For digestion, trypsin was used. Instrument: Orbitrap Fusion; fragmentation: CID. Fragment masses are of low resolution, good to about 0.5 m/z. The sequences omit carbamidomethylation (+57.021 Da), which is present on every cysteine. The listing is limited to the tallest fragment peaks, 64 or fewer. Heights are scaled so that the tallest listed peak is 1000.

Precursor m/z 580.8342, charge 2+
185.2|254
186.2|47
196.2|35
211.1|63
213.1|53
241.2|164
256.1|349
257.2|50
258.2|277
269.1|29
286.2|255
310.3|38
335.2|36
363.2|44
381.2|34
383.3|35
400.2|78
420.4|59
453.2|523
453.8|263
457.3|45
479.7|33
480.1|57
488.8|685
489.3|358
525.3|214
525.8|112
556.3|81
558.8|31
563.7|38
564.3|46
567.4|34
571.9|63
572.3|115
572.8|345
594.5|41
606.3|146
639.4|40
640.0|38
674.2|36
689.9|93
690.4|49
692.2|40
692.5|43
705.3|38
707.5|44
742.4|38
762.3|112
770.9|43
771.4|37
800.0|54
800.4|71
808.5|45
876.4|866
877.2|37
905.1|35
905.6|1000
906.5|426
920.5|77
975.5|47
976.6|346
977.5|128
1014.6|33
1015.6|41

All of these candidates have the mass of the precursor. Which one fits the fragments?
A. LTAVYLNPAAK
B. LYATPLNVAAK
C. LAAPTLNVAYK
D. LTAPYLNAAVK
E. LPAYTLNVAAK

Candidate C: LAAPTLNVAYK.

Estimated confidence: 99%
Peak labels: 185.2 = b2+, 256.1 = b3+, 310.3 = y2+, 335.2 = b4-H2O+, 363.2 = y3-H2O+, 381.2 = y3+, 453.2 = y8++, 488.8 = y9++, 567.4 = b6+, 571.9 = precursor-H2O++, 572.8 = precursor-NH3++, 594.5 = y5+, 690.4 = y6-NH3+, 707.5 = y6+, 762.3 = b8-H2O+, 808.5 = y7+, 905.6 = y8+, 906.5 = y8+ iso1, 976.6 = y9+, 977.5 = y9+ iso1, 1014.6 = b10+